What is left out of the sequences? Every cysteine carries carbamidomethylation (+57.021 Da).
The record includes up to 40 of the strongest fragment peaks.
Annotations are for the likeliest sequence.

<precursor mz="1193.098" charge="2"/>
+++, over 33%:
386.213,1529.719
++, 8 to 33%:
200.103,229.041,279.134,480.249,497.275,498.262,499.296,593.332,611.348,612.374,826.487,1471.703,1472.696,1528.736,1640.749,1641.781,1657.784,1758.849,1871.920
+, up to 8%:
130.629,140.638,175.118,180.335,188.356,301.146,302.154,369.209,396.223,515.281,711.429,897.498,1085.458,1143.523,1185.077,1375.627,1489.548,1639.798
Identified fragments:
mz,ion
175.118,y1+
386.213,y3+
499.296,y4+
612.374,y5+
826.487,y7+
1471.703,y12+
1528.736,y13+
200.103,b2+
301.146,b3+
515.281,b5+
396.223,b4-H2O+
497.275,b5-H2O+
498.262,b5-NH3+
611.348,b6-NH3+
1472.696,y12+ M+1
Peptide candidates:
1. QATLTLTQGPSCWDDVLIPNR, probability 0.99
PTMs: only the fixed ones
Calculated monoisotopic mass: 2384.1794 Da
Cleavages seen: 10 of 20
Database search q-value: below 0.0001
Source protein: E3 ubiquitin-protein ligase parkin (PRKN, O60260)
Precursor neutral mass: 2384.181 Da
Order not fixed by the main ion series: Q1-A2, L4-T5, L6-Q8, P10-D14, D15-V16, P19-N20

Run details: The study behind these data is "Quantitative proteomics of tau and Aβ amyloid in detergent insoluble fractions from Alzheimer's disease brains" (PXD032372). The sample was obtained from Homo sapiens. Recorded for this sample: material: frontal cortex; clinical group: Alzheimer's disease. Digested with trypsin. Setup: Orbitrap Eclipse, HCD.